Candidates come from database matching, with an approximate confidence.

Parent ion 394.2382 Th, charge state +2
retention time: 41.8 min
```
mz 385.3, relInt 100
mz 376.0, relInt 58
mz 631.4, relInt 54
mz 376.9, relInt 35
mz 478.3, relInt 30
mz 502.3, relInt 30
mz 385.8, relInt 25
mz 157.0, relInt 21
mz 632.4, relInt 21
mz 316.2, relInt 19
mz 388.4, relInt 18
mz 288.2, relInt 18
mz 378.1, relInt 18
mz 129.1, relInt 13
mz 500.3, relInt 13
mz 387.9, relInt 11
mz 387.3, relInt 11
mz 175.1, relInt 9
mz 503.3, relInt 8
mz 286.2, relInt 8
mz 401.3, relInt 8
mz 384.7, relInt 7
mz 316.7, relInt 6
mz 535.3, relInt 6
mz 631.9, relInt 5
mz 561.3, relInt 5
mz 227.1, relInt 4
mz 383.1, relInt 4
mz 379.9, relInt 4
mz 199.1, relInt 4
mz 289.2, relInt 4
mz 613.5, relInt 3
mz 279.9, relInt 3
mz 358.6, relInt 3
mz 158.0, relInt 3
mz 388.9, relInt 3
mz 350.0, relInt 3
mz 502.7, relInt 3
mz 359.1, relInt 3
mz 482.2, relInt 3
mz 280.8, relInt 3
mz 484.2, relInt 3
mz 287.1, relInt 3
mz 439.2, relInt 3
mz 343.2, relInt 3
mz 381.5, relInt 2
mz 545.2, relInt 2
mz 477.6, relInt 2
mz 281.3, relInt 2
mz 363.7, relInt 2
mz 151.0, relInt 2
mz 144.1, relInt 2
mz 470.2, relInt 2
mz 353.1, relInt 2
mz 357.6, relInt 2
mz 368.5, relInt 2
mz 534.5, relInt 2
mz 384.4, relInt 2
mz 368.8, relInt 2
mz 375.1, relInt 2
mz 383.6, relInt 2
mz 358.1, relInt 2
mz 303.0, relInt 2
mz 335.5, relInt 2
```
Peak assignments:
y1: 175.1
y2: 288.2
y3: 401.3
y4: 502.3
y5: 631.4
y5++: 316.2
b3: 286.2
b4: 387.3
b5: 500.3
b5-H2O: 482.2
a2: 129.1
precursor-H2O++: 385.3
Peptide: GVETLLR 98%
Elemental formula: C34H62N10O11; Calculated mass: 786.4600 Da; Precursor mass error: +2.4 ppm; Backbone bonds with an ion: 5 of 6; Residues the ladder does not order: G1-V2

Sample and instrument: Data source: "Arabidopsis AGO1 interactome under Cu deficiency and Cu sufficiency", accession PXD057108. This sample is of Arabidopsis thaliana origin. Sample details: strain: Col-0; material: seedlings; time: 12 days growth; extract: Strep-Tactin affinity purification of TST-AGO1 complexes. Enzymatic digestion was performed using trypsin. For these measurements the instrument was Orbitrap Fusion and fragmentation was done by CID. Fragments were measured at unit resolution, so match them within 0.5 m/z.